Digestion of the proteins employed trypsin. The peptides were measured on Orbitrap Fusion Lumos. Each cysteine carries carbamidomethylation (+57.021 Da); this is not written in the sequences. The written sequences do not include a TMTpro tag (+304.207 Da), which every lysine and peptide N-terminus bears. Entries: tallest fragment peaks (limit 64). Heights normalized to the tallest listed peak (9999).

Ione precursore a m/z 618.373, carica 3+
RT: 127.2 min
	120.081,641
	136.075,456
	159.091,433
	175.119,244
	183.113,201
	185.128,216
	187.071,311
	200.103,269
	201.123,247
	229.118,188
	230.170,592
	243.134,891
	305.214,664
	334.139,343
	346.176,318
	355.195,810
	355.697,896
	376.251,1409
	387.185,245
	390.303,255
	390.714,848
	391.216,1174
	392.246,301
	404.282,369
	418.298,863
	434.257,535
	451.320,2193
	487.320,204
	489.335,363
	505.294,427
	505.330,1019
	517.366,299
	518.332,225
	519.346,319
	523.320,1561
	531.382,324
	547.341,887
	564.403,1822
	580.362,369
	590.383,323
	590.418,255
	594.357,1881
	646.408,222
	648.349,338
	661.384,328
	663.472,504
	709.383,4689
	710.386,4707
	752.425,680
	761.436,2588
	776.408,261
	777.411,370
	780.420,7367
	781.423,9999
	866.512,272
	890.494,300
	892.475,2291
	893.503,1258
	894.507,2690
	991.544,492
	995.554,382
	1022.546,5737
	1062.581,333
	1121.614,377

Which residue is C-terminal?
Lysine (K)

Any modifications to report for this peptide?
No, nothing to report.

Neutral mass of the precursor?
By the relation M = (m/z − 1.00728) × 3, M is 1852.097 Da.

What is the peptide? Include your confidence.
LIDDMVAQVLK, 99%

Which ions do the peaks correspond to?
b4 (761.436), b5 (892.475), y1 (451.320), y2 (564.403), b1 (418.298), intact tag (305.214), y3 (663.472), b6 (991.544), b7 (1062.581), b2 (531.382), a1 (390.303), b3 (646.408)

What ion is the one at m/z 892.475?
Ion b5 is the peak at m/z 892.475: the first 5 residues (LIDDM), charge 1+.

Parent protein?
Isocitrate dehydrogenase [NADP], mitochondrial (Idh2, P54071), residues 289 to 299.